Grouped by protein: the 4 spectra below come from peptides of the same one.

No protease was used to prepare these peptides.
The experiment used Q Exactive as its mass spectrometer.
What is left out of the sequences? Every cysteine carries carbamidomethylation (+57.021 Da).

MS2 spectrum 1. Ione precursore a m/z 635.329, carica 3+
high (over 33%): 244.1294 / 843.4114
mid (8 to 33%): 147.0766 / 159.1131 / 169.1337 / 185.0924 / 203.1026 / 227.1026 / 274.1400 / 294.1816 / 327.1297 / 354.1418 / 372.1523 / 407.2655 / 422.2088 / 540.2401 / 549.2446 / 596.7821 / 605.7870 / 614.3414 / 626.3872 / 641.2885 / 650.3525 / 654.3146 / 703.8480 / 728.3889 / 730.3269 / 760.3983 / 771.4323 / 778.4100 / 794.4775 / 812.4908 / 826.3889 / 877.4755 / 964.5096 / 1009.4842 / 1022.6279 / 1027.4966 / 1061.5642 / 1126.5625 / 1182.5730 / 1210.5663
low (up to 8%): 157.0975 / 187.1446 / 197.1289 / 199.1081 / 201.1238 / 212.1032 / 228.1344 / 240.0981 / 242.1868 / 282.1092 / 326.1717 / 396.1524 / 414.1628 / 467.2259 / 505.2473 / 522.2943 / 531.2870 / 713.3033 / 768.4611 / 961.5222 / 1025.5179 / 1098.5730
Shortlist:
  IGRTWNDPSVQQDIKF (confidence 0.99)
Identified fragments: y2 (294.1816), y3 (407.2655), y4 (522.2943), y5 (650.3525), y6 (778.4100), y7 (877.4755), y8 (964.5096), y9 (1061.5642), y9++ (531.2870), b5 (614.3414), b6 (728.3889), b7 (843.4114), b7++ (422.2088), b9 (1027.4966), b10 (1126.5625), y6-H2O (760.3983), b7-NH3 (826.3889), b9-H2O (1009.4842), b9-H2O++ (505.2473), a10 (1098.5730), NDP internal (327.1297), QQD internal (372.1523), NDPS internal (414.1628)

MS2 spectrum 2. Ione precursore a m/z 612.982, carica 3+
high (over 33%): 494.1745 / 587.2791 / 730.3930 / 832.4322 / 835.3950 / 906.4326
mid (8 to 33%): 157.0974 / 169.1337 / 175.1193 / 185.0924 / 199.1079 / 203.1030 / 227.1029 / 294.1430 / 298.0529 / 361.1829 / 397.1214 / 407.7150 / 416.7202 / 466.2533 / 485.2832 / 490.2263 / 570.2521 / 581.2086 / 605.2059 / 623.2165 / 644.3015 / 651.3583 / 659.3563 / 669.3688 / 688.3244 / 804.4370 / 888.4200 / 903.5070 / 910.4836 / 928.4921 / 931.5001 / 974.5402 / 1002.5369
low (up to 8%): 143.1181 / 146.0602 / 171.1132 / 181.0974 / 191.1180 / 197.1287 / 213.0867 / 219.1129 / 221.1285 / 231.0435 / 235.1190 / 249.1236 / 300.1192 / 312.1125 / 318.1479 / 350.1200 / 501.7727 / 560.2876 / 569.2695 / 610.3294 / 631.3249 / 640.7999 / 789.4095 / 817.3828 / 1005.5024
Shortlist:
  NRITPSYVAFTPEGER (confidence 0.99)
Identified fragments: y1 (175.1193), y3 (361.1829), y3++ (181.0974), y4 (490.2263), y5 (587.2791), y5++ (294.1430), y6 (688.3244), y7 (835.3950), y8 (906.4326), y9 (1005.5024), b4 (485.2832), b6 (669.3688), b7 (832.4322), b7++ (416.7202), b8 (931.5001), b8++ (466.2533), b9 (1002.5369), b9++ (501.7727), y5-H2O (569.2695), y5-NH3 (570.2521), y7-H2O (817.3828), y8-H2O (888.4200), b6-H2O (651.3583), b7-H2O++ (407.7150), a7 (804.4370), a8 (903.5070), a9 (974.5402), VA-CO internal (143.1181), PS-CO internal (157.0974), VA internal (171.1132), PS internal (185.0924), AF-CO internal (191.1180), TP internal (199.1079), AF internal (219.1129), FT-CO internal (221.1285), PE internal (227.1029), FT internal (249.1236)

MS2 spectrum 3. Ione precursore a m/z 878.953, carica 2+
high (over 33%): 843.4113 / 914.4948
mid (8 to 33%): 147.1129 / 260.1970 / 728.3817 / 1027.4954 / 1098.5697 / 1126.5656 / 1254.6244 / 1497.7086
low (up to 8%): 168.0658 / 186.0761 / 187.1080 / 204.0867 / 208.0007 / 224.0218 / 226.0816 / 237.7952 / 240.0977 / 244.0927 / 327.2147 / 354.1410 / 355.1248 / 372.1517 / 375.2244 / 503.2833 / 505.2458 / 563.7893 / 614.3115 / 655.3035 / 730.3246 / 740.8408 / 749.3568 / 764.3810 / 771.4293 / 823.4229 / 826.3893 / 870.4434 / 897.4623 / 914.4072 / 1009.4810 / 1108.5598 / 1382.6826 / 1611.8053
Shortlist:
  IGRTWNDPSVQQDIK (confidence 0.99)
Identified fragments: y1 (147.1129), y2 (260.1970), y3 (375.2244), y4 (503.2833), y8 (914.4948), b3 (327.2147), b6 (728.3817), b7 (843.4113), b9 (1027.4954), b10 (1126.5656), b10++ (563.7893), b11 (1254.6244), b12 (1382.6826), b13 (1497.7086), b13++ (749.3568), y5-NH3 (614.3115), y8-NH3 (897.4623), b7-NH3 (826.3893), b9-H2O (1009.4810), b9-H2O++ (505.2458), b10-H2O (1108.5598), b13-NH3++ (740.8408), a10 (1098.5697), parent-NH3++ (870.4434), SV internal (187.1080), QD internal (244.0927), QQD internal (372.1517), PSVQQD internal (655.3035)

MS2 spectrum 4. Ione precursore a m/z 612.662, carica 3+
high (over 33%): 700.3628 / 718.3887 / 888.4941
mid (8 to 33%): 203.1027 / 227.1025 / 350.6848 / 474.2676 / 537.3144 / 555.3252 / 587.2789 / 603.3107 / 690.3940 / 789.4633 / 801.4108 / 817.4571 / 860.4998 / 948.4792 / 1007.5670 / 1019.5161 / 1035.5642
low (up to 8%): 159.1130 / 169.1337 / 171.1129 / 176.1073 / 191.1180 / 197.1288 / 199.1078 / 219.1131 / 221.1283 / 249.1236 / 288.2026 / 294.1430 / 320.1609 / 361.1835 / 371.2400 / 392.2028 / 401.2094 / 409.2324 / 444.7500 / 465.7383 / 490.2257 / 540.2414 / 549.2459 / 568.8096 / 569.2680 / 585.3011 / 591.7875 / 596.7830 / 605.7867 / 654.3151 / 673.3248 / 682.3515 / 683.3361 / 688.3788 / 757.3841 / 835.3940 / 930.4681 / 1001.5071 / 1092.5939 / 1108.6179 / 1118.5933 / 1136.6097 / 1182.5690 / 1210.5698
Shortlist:
  RITPSYVAFTPEGERL (confidence 0.99)
Identified fragments: y2 (288.2026), y4 (474.2676), y5 (603.3107), y6 (700.3628), y6++ (350.6848), y7 (801.4108), y7++ (401.2094), y8 (948.4792), y9 (1019.5161), y10 (1118.5933), b3 (371.2400), b5 (555.3252), b6 (718.3887), b7 (817.4571), b7++ (409.2324), b8 (888.4941), b8++ (444.7500), b9 (1035.5642), b10 (1136.6097), b10++ (568.8096), y5-H2O (585.3011), y6-H2O (682.3515), y6-NH3 (683.3361), y7-H2O++ (392.2028), y8-H2O (930.4681), y8-H2O++ (465.7383), y9-H2O (1001.5071), b5-H2O (537.3144), a6 (690.3940), a7 (789.4633), a8 (860.4998), a9 (1007.5670), a10 (1108.6179), VA internal (171.1129), AF-CO internal (191.1180), TP internal (199.1078), AF internal (219.1131), FT-CO internal (221.1283), PE internal (227.1025), FT internal (249.1236), AFT internal (320.1609), PEGER internal (569.2680)

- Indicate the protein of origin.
  Endoplasmic reticulum chaperone BiP (Hspa5, P20029, Mus musculus).

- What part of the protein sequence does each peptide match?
  NRITPSYVAFTPEGER (60-75), RITPSYVAFTPEGERL (61-76), IGRTWNDPSVQQDIK (100-114), IGRTWNDPSVQQDIKF (100-115).

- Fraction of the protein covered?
  Coverage = 33/655 residues = 5%.